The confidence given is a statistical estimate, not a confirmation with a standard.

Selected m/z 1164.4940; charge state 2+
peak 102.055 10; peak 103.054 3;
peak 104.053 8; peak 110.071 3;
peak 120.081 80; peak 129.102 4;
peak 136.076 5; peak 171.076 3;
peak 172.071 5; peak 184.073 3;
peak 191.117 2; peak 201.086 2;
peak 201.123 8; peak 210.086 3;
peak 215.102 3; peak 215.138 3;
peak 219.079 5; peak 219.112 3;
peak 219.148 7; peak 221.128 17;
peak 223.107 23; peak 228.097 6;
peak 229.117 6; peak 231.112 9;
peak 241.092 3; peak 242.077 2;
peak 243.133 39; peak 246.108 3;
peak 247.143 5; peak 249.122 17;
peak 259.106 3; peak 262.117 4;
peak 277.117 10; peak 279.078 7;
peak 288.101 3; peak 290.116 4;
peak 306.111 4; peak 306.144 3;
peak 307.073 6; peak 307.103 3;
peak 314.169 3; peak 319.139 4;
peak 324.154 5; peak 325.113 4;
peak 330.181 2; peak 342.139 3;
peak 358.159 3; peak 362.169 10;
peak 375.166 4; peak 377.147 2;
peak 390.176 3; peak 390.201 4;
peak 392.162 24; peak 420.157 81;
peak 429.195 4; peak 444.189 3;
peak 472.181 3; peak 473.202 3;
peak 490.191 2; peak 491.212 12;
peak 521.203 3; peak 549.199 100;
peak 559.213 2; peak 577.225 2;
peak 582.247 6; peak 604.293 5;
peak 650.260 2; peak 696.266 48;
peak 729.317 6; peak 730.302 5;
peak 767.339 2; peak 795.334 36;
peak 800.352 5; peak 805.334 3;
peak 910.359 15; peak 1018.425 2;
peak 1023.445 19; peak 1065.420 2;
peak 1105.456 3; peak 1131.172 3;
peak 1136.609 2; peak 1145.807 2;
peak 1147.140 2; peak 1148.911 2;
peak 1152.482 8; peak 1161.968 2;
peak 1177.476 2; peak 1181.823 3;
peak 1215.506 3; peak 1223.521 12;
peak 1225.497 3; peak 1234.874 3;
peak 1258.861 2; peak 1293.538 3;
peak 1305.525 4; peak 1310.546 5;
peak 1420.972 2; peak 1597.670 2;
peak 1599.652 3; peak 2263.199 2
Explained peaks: E immonium at 102.055; M immonium at 104.053; F immonium at 120.081; Y immonium at 136.076; int. NG at 172.071; int. AF-CO at 191.117; int. EA at 201.086; int. DI-CO at 201.123; int. VD at 215.102; int. IE-CO at 215.138; int. SM at 219.079; int. AF at 219.112; int. FV-CO at 219.148; int. TF-CO at 221.128; y2 at 223.107; int. ASS-H2O at 228.097; int. DI at 229.117; int. TF-H2O at 231.112; int. IE at 243.133; int. ASS at 246.108; int. FV at 247.143; int. TF at 249.122; int. EF-H2O at 259.106; int. FN at 262.117; int. EF at 277.117; a2 at 279.078; int. SSM-H2O at 288.101; int. SMA at 290.116; int. SSM at 306.111; y3-H2O at 306.144; b2 at 307.073; int. IEA at 314.169; int. FNG at 319.139; y3 at 324.154; int. DIE at 358.159; int. FVD at 362.169; int. ASSM at 377.147; int. AFNG at 390.176; int. IEF at 390.201; a3 at 392.162; b3 at 420.157; int. DIEA at 429.195; int. EFVD at 491.212; a4 at 521.203; b4 at 549.199; y6 at 582.247; b5 at 696.266; y7 at 729.317; a6 at 767.339; b6 at 795.334; y8 at 800.352; b7 at 910.359; y10 at 1018.425; b8 at 1023.445; y11 at 1105.456; b9 at 1152.482; b10 at 1223.521; y13 at 1305.525; b11 at 1310.546; b14 at 1599.652
Peptide call: C(pyrocam)YIEFVDIEASSMAFNGSTFG (prob. 0.75)
Observed mass: 2326.973 Da

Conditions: The sample analysed here came from Brugia malayi. Recorded for this sample: material: whole worms; time: adult male; treatment: PNGase F deglycosylation in 18O water; extract: total tryptic peptides (no enrichment). The proteins underwent trypsin digestion. Acquired on Q Exactive.